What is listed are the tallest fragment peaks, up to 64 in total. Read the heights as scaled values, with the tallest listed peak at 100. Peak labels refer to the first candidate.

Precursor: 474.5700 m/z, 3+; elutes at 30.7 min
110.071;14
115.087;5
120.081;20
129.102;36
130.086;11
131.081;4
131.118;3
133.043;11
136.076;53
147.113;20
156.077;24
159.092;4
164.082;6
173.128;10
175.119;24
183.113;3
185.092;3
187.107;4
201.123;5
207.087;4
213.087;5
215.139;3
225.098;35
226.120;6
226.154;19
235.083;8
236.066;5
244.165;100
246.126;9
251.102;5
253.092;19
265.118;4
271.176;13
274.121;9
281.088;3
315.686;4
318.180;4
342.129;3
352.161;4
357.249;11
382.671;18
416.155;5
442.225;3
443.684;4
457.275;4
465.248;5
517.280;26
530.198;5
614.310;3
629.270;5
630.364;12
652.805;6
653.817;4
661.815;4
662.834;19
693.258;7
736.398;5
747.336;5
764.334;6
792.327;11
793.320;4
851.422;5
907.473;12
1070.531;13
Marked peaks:
147.11 y1
244.17 y2
357.25 y3
517.28 y4
630.36 y5
315.69 y5^2
907.47 y8
1070.53 y9
661.82 y11^2
352.16 b3
629.27 b6
792.33 b7
129.10 y1-H2O
130.09 y1-NH3
226.15 y2-H2O
187.11 a2
764.33 a7
225.10 int(N[Deamidated]H-CO)
246.13 int(LC[Carbamidomethyl]-CO)
253.09 int(N[Deamidated]H)
274.12 int(LC[Carbamidomethyl])
416.16 int(N[Deamidated]HY)
110.07 immonium H
133.04 immonium C(cam)
136.08 immonium Y
Leading candidate: VN[Deamidated]HYGGYLC[Carbamidomethyl]LPK
Est. probability: 99%
Chemical formula: C65H96N16O18S
Calculated monoisotopic mass: 1420.6809 Da
Share of listed intensity explained: 62%
Species: Homo sapiens

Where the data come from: Sample source (organism): Homo sapiens. Precursors were fragmented using HCD.